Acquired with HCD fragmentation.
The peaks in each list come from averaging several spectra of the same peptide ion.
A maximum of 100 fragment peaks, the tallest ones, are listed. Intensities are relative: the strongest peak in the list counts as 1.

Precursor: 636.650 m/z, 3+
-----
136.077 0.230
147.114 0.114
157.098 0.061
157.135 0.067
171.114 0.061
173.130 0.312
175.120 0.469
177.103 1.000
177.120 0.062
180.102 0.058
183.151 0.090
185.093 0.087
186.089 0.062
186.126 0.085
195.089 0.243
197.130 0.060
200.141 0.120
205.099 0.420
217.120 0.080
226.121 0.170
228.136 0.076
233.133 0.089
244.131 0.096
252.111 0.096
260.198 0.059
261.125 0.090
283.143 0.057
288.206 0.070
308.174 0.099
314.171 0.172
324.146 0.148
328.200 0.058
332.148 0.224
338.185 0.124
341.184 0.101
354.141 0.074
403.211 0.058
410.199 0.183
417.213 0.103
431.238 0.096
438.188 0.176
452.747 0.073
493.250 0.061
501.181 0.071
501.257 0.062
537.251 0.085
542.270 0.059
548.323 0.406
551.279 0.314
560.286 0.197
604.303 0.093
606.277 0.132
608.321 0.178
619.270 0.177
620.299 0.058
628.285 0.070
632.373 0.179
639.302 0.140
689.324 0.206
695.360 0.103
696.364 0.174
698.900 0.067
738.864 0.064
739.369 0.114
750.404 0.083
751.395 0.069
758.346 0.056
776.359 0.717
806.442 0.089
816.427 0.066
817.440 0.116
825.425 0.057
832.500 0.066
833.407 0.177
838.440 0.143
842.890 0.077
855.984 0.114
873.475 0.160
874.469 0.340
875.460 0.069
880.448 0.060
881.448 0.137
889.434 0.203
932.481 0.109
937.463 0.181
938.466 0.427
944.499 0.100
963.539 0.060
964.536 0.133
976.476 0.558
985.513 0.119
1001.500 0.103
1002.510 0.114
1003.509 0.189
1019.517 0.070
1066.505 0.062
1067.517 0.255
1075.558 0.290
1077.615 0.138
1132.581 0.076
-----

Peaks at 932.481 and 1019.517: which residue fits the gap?
Between the peaks lies a gap of 87.036, matching serine (S), for which the residue mass is 87.032.

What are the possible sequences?
1) WHNIPQGVSLSEEQQR (0.99)

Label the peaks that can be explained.
175.12 y1+ | 226.12 internal-GVS-H2O | 244.13 internal-GVS | 283.14 internal-PQG | 324.15 b2+ | 410.20 a3+ | 417.21 b7++ | 431.24 y3+ | 438.19 b3+ | 501.26 b9-H2O++ | 542.27 y4-H2O+ | 551.28 b4+ | 560.29 y4+ | 689.32 y5+ | 739.37 b13++ | 758.35 y6-H2O+ | 833.41 b7+ | 889.43 y7+ | 932.48 b8+ | 976.48 y8+ | 1001.50 b9-H2O+ | 1002.51 b9-NH3+ | 1019.52 b9+ | 1075.56 y9+ | 1132.58 b10+

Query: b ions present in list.
b2, b3, b4, b7, b8, b9, b10 and b13.

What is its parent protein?
Uncharacterized protein YneG (yneG, P76148), residues 87 to 102.

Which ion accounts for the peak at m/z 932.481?
Ion: b8+. m/z: 932.481. Corresponds to the first 8 residues (WHNIPQGV), charge 1+.

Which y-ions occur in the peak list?
y1, y3, y4, y5, y7, y8 and y9.